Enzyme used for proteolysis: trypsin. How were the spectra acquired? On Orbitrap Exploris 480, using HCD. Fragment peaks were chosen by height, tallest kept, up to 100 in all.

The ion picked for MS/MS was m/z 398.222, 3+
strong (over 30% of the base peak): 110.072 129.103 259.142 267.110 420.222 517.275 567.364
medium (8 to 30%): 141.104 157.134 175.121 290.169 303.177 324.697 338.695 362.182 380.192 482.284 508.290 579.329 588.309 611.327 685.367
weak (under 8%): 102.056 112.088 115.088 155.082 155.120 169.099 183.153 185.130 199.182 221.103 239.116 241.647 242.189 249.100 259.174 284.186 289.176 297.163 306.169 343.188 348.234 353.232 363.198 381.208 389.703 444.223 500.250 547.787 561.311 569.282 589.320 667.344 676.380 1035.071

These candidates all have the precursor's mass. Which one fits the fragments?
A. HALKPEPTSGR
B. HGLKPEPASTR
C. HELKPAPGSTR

The answer is C. Match counts for b and y ions: 6 for A, 2 for B and 14 for C.

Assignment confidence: 99%
Matched peaks:
  102.06 immonium E
  110.07 immonium H
  112.09 immonium R-NH3
  141.10 internal-PA-CO
  155.08 internal-PG
  169.10 internal-PA
  175.12 y1
  239.12 a2
  242.19 internal-LK
  249.10 b2-H2O
  259.14 y5(2+)
  267.11 b2
  303.18 b5(2+)
  338.70 b6(2+)
  343.19 y7(2+)
  362.18 b3-H2O
  363.20 y3
  380.19 b3
  420.22 y4
  500.25 y5-NH3
  508.29 b4
  517.28 y5
  588.31 y6
  667.34 y7-H2O
  676.38 b6
  685.37 y7